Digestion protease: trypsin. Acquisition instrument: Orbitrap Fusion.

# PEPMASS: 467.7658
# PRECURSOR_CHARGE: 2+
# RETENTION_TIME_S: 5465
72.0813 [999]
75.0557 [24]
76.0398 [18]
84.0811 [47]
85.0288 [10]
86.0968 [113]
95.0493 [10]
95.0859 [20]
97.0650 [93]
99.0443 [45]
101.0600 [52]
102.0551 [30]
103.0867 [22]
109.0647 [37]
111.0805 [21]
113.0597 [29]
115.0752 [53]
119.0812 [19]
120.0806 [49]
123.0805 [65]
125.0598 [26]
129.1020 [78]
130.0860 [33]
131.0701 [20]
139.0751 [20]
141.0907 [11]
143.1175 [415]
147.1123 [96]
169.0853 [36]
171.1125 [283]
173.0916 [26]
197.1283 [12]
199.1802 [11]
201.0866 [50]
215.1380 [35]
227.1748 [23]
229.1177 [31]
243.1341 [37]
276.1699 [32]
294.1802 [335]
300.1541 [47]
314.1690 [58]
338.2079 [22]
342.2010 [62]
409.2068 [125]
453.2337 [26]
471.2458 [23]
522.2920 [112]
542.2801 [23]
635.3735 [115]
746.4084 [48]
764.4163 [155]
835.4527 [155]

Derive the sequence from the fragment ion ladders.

From precursor m/z 467.7658 and charge 2+, the neutral mass comes to 933.517 Da.

y ions in order from the C-terminus, measured from water plus a proton (19.018):
y1 147.1123: +128.0945 = K
y2 294.1802: +147.0679 = F
y3 409.2068: +115.0266 = D
y4 522.2920: +113.0852 = L/I
y5 635.3735: +113.0815 = L/I
y6 764.4163: +129.0428 = E
y7 835.4527: +71.0364 = A
Between the last y ion and the whole peptide (MH+): 99.07 = V

The b series is read from the N-terminus and starts from a proton (1.007):
b2 171.1125: +170.1052 = a mass that would fit A + V, or G + L/I
b3 300.1541: +129.0416 = E

The peptide assignment is VAELLDFK, for which the calculated mass is 933.517 Da. Telling L from I takes more than these masses.

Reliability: 99%
Explained peaks: Imm-V at 72.0813 | Imm-K-NH3 at 84.0811 | Imm-L/I at 86.0968 | Imm-E at 102.0551 | Imm-F at 120.0806 | y1-H2O at 129.1020 | y1-NH3 at 130.0860 | a2 at 143.1175 | y1 at 147.1123 | b2 at 171.1125 | int AE-CO at 173.0916 | int LL-CO at 199.1802 | int AE at 201.0866 | int EL-CO at 215.1380 | int LL at 227.1748 | int LD at 229.1177 | int EL at 243.1341 | y2-H2O at 276.1699 | y2 at 294.1802 | b3 at 300.1541 | int AEL at 314.1690 | int LLD at 342.2010 | y3 at 409.2068 | int ELLD at 471.2458 | y4 at 522.2920 | y5 at 635.3735 | y6-H2O at 746.4084 | y6 at 764.4163 | y7 at 835.4527